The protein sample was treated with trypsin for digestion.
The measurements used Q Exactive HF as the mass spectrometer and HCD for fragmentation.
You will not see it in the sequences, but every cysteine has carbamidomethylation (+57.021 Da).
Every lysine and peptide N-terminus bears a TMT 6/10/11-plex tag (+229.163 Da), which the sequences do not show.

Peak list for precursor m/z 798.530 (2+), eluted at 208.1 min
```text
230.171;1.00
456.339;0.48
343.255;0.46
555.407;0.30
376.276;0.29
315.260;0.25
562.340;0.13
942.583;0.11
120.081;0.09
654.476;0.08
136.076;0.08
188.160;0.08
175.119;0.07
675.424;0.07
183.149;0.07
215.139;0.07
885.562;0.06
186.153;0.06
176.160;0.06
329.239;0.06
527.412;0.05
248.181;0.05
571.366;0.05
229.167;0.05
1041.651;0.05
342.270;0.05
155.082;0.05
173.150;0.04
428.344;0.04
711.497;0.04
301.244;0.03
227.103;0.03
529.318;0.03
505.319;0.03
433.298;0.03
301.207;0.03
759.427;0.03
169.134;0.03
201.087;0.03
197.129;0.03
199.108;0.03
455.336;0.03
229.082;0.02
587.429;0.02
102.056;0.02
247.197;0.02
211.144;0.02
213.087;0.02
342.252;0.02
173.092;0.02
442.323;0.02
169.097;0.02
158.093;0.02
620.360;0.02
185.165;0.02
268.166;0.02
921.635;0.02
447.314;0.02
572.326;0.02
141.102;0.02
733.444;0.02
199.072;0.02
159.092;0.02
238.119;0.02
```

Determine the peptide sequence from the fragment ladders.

Neutral precursor mass: 1595.045 Da, from m/z 798.530 at charge 2+.

The y ions, taken from the C-terminus, build up from water plus a proton (19.018):
y1 376.276: +357.258 = K(+229.16)
y2 505.319: +129.043 = E
y3 562.340: +57.021 = G
y4 675.424: +113.084 = L/I
y6 885.562: +210.138 = a gap that may be L/I + P (this step gives no order)
y7 942.583: +57.021 = G
y8 1041.651: +99.068 = V
MH+ - last y ion: 554.40 = a stretch of undetermined residues

b ladder, read from the N-terminal end, beginning with a proton (1.007):
b1 343.255: +342.248 = L/I with the terminal +229.16
b2 456.339: +113.084 = L/I
b3 555.407: +99.068 = V
b4 654.476: +99.069 = V
b5 711.497: +57.021 = G
b7 921.635: +210.138 = a gap that may be L/I + P (this step gives no order)

That gives LLVVG(210.138 Da)LGEK; these steps do not settle the rest. L is written for L/I.

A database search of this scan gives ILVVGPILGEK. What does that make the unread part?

210.138 = PI (calculated 210.137)
Whole peptide: calculated 1595.043 Da, measured 1595.045.

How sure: 0.99
Assigned peaks: 376.276 (y1); 505.319 (y2); 562.340 (y3); 675.424 (y4); 885.562 (y6); 942.583 (y7); 1041.651 (y8); 343.255 (b1); 456.339 (b2); 555.407 (b3); 654.476 (b4); 711.497 (b5); 921.635 (b7); 315.260 (a1); 428.344 (a2); 527.412 (a3); 155.082 (int. GP); 183.149 (int. PI-CO); 211.144 (int. PI); 268.166 (int. GPI); 102.056 (Imm-E); 230.171 (tag ion)